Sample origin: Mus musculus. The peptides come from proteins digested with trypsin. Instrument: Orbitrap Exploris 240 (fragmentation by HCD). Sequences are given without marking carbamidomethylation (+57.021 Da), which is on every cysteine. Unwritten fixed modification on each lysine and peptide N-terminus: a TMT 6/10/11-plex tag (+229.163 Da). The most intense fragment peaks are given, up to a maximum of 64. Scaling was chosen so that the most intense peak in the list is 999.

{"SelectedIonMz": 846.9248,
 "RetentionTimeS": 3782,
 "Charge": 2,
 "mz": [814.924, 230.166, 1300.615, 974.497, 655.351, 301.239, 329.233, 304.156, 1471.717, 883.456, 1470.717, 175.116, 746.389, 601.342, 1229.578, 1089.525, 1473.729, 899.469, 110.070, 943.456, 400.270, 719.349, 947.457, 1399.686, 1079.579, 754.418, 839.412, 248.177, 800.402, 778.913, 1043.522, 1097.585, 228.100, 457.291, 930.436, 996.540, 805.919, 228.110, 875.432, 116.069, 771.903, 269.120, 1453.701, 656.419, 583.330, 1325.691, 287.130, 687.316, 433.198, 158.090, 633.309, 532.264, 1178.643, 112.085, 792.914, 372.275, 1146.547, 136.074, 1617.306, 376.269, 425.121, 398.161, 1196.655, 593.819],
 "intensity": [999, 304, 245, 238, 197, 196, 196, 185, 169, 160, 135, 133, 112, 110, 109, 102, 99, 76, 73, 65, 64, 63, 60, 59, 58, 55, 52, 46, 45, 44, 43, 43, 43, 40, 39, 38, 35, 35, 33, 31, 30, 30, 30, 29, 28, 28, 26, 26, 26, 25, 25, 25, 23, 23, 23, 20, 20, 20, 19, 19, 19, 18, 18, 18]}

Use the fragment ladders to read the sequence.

Precursor m/z 846.9248, charge 2+, neutral mass 1691.835 Da.

y series read C-terminus first; origin at water plus a proton (19.018):
y1 175.116: +156.098 = R
y2 304.156: +129.040 = E
y3 433.198: +129.042 = E
y4 532.264: +99.066 = V
y5 633.309: +101.045 = T
y6 746.389: +113.080 = L/I
y7 875.432: +129.043 = E
y8 974.497: +99.065 = V
y9 1089.525: +115.028 = D
End of the y ladder to MH+: 603.32 = residues not identified by this step

b ladder from the N-terminus, baseline proton = 1.007:
b1 329.233: +328.226 = V with the terminal +229.16
b2 400.270: +71.037 = A
b3 457.291: +57.021 = G
b5 719.349: +262.058 = possibly D + M(+15.99) (order not shown)
b7 947.457: +228.108 = possibly D + L/I, or E + V, or M + P (order not shown)

Given the precursor mass, the b ion at 457.291 and the y ion at 1089.525 break bonds that are 147.03 apart: M(+15.99)

matched_peptide = VAGM[+15.9949]DVELTVEER; calculated_mass = 1691.860 Da. Note that the steps do not separate L from I.

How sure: 0.99
Peak identities: 175.116 is y1 +R, 304.156 is y2 +E, 433.198 is y3 +E, 532.264 is y4 +V, 633.309 is y5 +T, 746.389 is y6 +L, 875.432 is y7 +E, 974.497 is y8 +V, 1089.525 is y9 +D, 329.233 is b1 +V, 400.270 is b2 +A, 457.291 is b3 +G, 719.349 is b5 +M[+15.9949]D, 947.457 is b7 +VE, 158.090 is y1-NH3, 287.130 is y2-NH3, 1229.578 is y11-CH4SO, 1300.615 is y12-CH4SO, 655.351 is b5-CH4SO, 754.418 is b6-CH4SO, 800.402 is b6-H2O, 883.456 is b7-CH4SO, 996.540 is b8-CH4SO, 1097.585 is b9-CH4SO, 1196.655 is b10-CH4SO, 1325.691 is b11-CH4SO, 301.239 is a1, 372.275 is a2, 814.924 is parent-CH4SO^2+, 112.085 is immonium R-NH3, 230.166 is intact tag